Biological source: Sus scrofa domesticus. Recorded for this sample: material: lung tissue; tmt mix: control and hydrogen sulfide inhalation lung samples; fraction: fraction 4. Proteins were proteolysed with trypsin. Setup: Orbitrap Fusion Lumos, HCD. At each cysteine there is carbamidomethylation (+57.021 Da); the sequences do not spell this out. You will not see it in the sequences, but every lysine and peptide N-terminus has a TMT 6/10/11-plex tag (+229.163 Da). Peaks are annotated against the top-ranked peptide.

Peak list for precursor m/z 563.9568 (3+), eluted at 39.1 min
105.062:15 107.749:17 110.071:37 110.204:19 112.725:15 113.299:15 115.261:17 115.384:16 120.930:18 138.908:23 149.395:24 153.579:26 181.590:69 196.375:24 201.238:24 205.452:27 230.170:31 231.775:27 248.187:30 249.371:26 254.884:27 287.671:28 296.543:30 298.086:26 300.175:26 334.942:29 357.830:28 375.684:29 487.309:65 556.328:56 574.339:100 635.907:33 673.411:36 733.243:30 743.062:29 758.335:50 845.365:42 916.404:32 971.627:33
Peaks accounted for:
- imm H, 110.07
- tag ion, 230.17
- b3, 487.31
- b4-18, 556.33
- b4, 574.34
- b5, 673.41
- y6, 758.34
- y7, 845.37
- y8, 916.40
Putative peptide: GTVSVTASGHTCQR (0.90)
Modified residues: only the fixed ones
Formula: C65[13C]4H117N22[15N]O24S
Error: +1.1 ppm
Explained intensity: 37%
Backbone bonds with an ion: 6 of 13
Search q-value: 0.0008
Measured neutral mass: 1688.849 Da
Order not fixed by the main ion series: G1-V3, G9-R14